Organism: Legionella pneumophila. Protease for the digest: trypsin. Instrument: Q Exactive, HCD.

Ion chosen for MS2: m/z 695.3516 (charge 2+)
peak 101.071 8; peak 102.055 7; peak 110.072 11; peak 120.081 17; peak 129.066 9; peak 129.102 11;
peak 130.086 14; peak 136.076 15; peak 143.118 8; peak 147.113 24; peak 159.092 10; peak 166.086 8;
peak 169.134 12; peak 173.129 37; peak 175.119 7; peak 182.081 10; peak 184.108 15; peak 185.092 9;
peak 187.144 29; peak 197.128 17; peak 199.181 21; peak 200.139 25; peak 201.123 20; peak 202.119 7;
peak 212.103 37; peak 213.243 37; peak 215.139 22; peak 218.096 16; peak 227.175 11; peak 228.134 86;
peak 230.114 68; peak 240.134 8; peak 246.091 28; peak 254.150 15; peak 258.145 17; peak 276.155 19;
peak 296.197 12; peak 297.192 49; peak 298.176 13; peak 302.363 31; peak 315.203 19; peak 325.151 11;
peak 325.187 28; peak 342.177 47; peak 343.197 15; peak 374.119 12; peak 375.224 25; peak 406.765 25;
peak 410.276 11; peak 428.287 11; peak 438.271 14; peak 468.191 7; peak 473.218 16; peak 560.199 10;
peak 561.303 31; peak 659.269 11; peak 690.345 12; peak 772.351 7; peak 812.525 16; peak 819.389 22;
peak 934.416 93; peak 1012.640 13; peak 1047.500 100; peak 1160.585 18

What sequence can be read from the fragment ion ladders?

The precursor at m/z 695.3516 with charge 2+ has a neutral mass of 1388.689 Da.

y series, C-terminal end first, starting from the mass of water plus a proton (19.018):
y1 147.113: +128.095 = K
y2 276.155: +129.042 = E
y3 375.224: +99.069 = V
y4 561.303: +186.079 = W
y5 690.345: +129.042 = E
y6 819.389: +129.044 = E
y7 934.416: +115.027 = D
y8 1047.500: +113.084 = L/I
y9 1160.585: +113.085 = L/I
Spacing between the final y ion and MH+: 229.11 = a mass that would fit Q + T

b ladder, read from the N-terminal end, beginning with a proton (1.007):
b ion 129.066: +128.059 = a mass that would fit Q, or A + G
b ion 230.114: +101.048 = T
b ion 343.197: +113.083 = L/I

Putting the steps together: [128.059]TLLDEEWVEK. This is not a full sequence. Read L as L or I.

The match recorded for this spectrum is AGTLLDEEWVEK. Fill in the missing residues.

128.059 = AG (calculated 128.059)
Calculated mass 1388.682 Da; observed 1388.689 Da.

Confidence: 99%
Assignments:
- 101.071: a2
- 102.055: Imm-E
- 129.066: b2
- 129.102: y1-H2O
- 130.086: y1-NH3
- 147.113: y1
- 159.092: Imm-W
- 187.144: TL-CO internal
- 197.128: TL-H2O internal
- 199.181: LL-CO internal
- 202.119: a3
- 212.103: b3-H2O
- 215.139: TL internal
- 227.175: LL internal
- 230.114: b3
- 258.145: y2-H2O
- 276.155: y2
- 315.203: a4
- 325.187: b4-H2O
- 343.197: b4
- 374.119: DEE internal
- 375.224: y3
- 438.271: b5-H2O
- 560.199: DEEW internal
- 561.303: y4
- 690.345: y5
- 819.389: y6
- 934.416: y7
- 1047.500: y8
- 1160.585: y9